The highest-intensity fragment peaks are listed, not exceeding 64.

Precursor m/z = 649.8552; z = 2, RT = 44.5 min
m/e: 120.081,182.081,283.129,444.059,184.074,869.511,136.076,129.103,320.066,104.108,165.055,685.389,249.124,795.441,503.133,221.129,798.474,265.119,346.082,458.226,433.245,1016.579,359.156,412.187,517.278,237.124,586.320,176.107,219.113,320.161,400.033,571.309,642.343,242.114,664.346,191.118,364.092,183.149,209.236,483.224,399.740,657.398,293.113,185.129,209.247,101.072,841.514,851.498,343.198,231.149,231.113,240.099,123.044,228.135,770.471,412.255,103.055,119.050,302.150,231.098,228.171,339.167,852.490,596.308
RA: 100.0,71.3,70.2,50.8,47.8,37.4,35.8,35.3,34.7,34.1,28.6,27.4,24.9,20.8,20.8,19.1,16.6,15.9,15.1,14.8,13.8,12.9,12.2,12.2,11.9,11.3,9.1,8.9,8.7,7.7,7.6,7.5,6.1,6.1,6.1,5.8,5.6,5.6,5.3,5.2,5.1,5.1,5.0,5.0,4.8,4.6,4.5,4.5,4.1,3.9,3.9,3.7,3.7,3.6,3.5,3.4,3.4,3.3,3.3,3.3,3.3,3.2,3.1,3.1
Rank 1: KVTEQVLAFTY (secure, 99%)
Calculated mass: 1297.6918 Da | Precursor mass error: +3.1 ppm | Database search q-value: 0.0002 | Neutral mass: 1297.696 Da | Residues the ladder does not order: K1-V2, T3-Q5
Ions assigned:
  182.081 y1
  283.129 y2
  228.171 b2
  586.320 b5
  685.389 b6
  343.198 b6^2+
  798.474 b7
  399.740 b7^2+
  869.511 b8
  1016.579 b9
  265.119 y2-H2O
  412.187 y3-H2O
  483.224 y4-H2O
  596.308 y5-H2O
  851.498 b8-H2O
  852.490 b8-NH3
  657.398 a6
  841.514 a8
  185.129 int LA
  191.118 int AF-CO
  219.113 int AF
  221.129 int FT-CO
  228.135 int QV
  231.098 int TE
  231.113 int FT-H2O
  249.124 int FT
  302.150 int AFT-H2O
  320.161 int AFT
  359.156 int TEQ
  412.255 int QVLA
  433.245 int LAFT
  458.226 int VTEQ
  101.072 immonium Q
  120.081 immonium F
  136.076 immonium Y

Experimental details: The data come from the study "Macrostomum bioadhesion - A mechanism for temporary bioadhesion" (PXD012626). Source species: Macrostomum lignano. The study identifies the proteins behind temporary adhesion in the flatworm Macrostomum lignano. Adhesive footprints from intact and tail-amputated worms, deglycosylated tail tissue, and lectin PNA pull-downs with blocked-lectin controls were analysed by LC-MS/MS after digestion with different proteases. Sample details: strain: DV1; material: tail tissue; extract: deglycosylated. Cleaved with Lys-N. Instrument: Q Exactive; fragmentation: HCD.